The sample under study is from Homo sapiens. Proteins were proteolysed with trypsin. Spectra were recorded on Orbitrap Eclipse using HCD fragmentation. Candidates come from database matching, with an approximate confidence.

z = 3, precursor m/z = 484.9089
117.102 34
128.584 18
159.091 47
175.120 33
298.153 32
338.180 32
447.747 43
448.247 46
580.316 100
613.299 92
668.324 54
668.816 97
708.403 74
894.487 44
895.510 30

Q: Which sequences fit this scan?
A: VQDTDWKELYR
Certainty: very strong

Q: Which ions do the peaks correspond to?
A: 159.091 [imm. W], 175.120 [y_1], 338.180 [y_2], 447.747 [y_6++], 448.247 [y_6++ 13C], 580.316 [y_4], 613.299 [y_9++], 668.324 [y_10-H2O++], 668.816 [y_10-NH3++], 708.403 [y_5], 894.487 [y_6]